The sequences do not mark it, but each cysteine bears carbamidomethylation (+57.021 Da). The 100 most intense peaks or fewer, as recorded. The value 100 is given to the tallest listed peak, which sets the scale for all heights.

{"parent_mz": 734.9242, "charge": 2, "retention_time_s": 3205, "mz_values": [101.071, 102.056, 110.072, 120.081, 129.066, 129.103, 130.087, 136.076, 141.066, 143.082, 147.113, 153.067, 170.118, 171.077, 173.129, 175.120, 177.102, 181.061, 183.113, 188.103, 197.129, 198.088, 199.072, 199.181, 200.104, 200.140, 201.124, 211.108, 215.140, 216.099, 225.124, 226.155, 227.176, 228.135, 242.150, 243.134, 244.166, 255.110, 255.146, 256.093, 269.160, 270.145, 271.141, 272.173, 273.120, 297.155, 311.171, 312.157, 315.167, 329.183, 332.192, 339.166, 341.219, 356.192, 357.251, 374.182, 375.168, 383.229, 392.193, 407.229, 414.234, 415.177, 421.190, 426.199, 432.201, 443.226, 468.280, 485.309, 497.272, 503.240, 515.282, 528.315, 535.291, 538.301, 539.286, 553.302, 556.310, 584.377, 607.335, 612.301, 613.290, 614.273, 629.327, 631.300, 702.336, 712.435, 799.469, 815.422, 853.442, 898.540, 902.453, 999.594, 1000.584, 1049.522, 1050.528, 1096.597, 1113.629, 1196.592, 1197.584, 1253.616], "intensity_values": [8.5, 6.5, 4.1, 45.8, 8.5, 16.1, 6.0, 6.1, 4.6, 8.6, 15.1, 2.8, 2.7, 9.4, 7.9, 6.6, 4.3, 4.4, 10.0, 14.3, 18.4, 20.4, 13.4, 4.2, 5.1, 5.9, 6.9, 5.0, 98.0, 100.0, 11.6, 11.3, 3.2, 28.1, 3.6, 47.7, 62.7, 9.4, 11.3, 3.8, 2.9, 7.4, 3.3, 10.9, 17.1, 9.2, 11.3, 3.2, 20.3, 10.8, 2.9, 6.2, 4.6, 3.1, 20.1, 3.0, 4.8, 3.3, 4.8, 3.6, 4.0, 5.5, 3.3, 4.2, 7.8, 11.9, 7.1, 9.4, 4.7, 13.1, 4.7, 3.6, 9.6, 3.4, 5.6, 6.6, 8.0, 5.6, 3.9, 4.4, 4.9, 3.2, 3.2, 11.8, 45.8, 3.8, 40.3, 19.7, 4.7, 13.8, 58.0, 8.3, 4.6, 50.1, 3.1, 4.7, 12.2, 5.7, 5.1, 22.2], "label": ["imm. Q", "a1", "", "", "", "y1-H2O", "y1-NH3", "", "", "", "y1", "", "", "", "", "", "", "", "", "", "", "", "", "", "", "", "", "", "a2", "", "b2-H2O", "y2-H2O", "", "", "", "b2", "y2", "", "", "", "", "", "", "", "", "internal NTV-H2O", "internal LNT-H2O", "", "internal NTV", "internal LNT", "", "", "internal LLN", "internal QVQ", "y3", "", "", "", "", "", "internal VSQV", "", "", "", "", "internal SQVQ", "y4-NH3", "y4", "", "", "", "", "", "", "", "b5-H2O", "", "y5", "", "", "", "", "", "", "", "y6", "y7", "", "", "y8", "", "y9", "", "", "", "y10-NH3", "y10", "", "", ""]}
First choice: ELLNTVSQVQLPK
Probability: 99%
Modified residues: none | Calculated monoisotopic mass: 1467.8297 Da | Explained intensity: 39% | Cleavages seen: 11 of 12 | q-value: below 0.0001 | Observed mass: 1467.834 Da
Probably co-isolated: NTGFFSIAQACPR, charge 2, m/z 734.86; its peaks: 175.120 y1; 216.099 b2; 272.173 y2; 273.120 b3; 432.201 y3; 503.240 y4; 631.300 y5; 702.336 y6; 815.422 y7; 902.453 y8; 1049.522 y9; 1196.592 y10; 1253.616 y11

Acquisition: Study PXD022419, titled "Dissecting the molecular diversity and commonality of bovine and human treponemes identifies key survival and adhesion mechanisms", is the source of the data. Conditions of this sample: material: cell pellet. Cleaved with trypsin. MS used: Q Exactive.